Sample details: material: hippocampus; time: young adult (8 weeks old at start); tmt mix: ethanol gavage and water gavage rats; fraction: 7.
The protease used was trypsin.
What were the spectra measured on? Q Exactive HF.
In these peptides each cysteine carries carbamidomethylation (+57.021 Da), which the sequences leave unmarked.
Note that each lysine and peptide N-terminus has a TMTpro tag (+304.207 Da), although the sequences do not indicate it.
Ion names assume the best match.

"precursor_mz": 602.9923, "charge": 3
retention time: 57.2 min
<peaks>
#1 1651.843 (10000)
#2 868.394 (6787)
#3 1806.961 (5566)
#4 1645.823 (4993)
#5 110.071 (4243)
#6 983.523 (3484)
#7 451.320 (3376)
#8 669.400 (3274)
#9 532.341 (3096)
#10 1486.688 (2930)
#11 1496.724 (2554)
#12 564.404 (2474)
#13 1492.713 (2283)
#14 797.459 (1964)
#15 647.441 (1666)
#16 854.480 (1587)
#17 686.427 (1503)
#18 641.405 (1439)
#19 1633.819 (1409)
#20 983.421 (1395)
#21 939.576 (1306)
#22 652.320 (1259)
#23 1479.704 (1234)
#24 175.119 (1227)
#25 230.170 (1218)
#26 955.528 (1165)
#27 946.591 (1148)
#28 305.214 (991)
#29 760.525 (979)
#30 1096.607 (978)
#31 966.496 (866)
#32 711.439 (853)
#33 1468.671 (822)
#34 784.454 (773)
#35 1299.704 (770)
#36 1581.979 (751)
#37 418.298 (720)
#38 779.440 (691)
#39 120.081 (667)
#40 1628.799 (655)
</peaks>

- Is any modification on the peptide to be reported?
  Modifications to report: none.

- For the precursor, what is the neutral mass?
  Computed: 1805.955 Da. Method: (m/z − 1.00728) × 3.

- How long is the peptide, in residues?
  Residue count: 10.

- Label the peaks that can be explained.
  y1+ +R 175.119, y5+ 652.320, y7+ +SE 868.394, y8+ +D 983.421, b3+ +SKD 939.576, b7+ 1299.704, prec+ 1806.961, immonium F 120.081, intact tag 305.214

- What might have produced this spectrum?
  SKDSEGSWFR
How sure: 0.99